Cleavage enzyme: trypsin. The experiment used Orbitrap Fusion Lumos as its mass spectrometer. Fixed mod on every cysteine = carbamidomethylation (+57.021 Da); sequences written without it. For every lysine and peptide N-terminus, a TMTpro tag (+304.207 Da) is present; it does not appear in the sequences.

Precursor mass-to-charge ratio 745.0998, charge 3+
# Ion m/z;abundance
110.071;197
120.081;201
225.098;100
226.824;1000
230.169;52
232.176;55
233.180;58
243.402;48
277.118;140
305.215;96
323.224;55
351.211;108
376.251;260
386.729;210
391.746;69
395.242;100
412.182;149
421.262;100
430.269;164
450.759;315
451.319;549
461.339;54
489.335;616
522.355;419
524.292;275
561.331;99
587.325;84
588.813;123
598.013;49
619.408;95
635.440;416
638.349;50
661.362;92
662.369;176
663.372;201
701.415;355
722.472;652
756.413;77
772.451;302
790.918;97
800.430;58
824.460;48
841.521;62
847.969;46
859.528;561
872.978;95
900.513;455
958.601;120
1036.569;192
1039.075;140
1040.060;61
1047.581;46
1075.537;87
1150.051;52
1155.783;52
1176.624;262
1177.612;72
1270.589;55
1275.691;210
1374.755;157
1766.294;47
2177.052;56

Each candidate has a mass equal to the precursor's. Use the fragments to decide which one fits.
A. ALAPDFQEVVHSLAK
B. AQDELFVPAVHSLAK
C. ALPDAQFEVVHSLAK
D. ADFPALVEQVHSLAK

C

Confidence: 99%
Labelled peaks: 110.071 imm. H; 120.081 imm. F; 225.098 internal HS; 277.118 internal FE; 305.215 cleaved tag; 376.251 b1; 412.182 internal PDAQ; 421.262 y5-H2O^2; 430.269 y5^2; 451.319 y1; 461.339 a2; 489.335 b2; 522.355 y2; 635.440 y3; 701.415 b4; 722.472 y4; 756.413 b11^2; 772.451 b5; 790.918 b12-H2O^2; 824.460 y12^2; 841.521 y5-H2O; 859.528 y5; 872.978 y13^2; 900.513 b6; 958.601 y6; 1047.581 b7; 1176.624 b8; 1275.691 b9; 1374.755 b10